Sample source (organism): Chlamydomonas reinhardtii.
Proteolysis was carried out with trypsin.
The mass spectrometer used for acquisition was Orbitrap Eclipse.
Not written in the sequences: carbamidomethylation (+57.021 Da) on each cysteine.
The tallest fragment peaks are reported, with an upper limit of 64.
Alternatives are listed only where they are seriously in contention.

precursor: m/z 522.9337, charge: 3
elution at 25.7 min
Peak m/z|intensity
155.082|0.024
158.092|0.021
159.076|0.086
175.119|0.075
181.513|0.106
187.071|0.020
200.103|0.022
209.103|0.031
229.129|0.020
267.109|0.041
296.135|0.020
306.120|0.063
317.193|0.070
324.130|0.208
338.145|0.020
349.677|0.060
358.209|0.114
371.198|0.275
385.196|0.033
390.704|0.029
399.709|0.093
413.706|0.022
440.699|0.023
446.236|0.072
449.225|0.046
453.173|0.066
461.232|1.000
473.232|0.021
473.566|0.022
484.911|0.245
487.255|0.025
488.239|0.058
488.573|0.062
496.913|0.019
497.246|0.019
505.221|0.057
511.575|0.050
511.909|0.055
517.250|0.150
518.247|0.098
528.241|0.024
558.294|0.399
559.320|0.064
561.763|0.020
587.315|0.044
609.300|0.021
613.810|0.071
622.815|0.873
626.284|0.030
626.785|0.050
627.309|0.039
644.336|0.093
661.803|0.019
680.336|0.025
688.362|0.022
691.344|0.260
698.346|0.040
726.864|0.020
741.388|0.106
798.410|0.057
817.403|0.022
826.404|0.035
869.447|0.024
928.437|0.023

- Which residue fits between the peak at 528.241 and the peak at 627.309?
  Subtraction gives 99.068, which matches the residue mass of valine (V) (99.068).

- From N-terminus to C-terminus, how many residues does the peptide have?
  Residue count: 18.

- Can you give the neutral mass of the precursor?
  First m/z − 1.00728, then × 3: 1565.779 Da.

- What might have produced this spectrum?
  QAQAEVAAGPGGTAPGGK (99%)

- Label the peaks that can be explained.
  358.209 y4
587.315 y7
644.336 y8
741.388 y9
371.198 y9^2
798.410 y10
399.709 y10^2
869.447 y11
200.103 b2
528.241 b5
627.309 b6
698.346 b7
826.404 b9
390.704 y10-H2O^2
609.300 b6-H2O
680.336 b7-H2O
Likely interfering peptide: DAHEAAREELEAAR, charge 3, m/z 523.25; its peaks: y1 175.119, b2 187.071, y3 317.193, b3 324.130, y4 446.236, b4 453.173, y5 559.320, y6 688.362, y7 817.403